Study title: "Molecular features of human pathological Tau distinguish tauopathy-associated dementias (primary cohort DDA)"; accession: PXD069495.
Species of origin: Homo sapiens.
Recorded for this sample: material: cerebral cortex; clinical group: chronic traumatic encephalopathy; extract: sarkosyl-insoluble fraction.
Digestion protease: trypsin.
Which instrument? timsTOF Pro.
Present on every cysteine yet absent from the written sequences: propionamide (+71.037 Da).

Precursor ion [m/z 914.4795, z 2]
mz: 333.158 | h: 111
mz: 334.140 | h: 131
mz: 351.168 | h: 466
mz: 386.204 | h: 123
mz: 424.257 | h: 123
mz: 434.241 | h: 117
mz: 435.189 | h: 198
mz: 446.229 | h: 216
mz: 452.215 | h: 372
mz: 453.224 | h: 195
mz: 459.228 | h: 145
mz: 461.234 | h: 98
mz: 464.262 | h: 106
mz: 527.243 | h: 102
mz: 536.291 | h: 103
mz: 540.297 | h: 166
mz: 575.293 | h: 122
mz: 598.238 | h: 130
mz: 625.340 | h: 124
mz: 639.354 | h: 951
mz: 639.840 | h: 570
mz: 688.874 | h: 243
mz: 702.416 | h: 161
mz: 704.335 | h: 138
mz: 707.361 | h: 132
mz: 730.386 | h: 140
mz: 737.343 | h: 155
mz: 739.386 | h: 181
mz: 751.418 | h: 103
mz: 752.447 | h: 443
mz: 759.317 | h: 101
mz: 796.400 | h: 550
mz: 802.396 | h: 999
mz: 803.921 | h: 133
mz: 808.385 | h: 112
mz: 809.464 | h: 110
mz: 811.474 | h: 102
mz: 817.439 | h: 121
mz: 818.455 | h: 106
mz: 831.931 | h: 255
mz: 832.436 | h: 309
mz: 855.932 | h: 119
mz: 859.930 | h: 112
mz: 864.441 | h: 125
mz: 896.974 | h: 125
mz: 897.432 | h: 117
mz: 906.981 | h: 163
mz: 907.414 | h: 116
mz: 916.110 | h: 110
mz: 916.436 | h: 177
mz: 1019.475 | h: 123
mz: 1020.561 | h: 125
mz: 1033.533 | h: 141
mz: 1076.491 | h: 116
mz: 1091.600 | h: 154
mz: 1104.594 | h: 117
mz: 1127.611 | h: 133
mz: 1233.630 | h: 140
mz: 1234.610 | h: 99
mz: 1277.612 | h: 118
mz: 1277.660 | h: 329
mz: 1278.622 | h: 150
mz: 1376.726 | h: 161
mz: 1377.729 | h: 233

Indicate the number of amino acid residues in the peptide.
It has 18 residues.

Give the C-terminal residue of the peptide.
It is phenylalanine (F).

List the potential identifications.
{"VVGFHVLGPNAGEVTQGF": "99%"}

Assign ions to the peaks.
m/z 351.168: y3
m/z 452.215: y4
m/z 737.343: y7
m/z 808.385: y8
m/z 1019.475: y10
m/z 1076.491: y11
m/z 540.297: b5
m/z 639.354: b6
m/z 752.447: b7
m/z 809.464: b8
m/z 1020.561: b10
m/z 1091.600: b11
m/z 1277.660: b13
m/z 1376.726: b14
m/z 688.874: b14(2+)
m/z 739.386: b15(2+)
m/z 831.931: b17(2+)
m/z 333.158: y3-H2O
m/z 334.140: y3-NH3
m/z 435.189: y4-NH3
m/z 855.932: y17-H2O(2+)
m/z 730.386: b15-H2O(2+)
m/z 386.204: internal VTQG
m/z 832.436: b17(2+) iso1
m/z 1377.729: b14 iso1

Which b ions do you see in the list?
b5, b6, b7, b8, b10, b11, b13, b14, b15 and b17.

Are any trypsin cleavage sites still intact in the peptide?
No missed cleavages.

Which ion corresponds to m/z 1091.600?
The annotation at m/z 1091.600 is b11, which stands for the first 11 residues (VVGFHVLGPNA), charge 1+.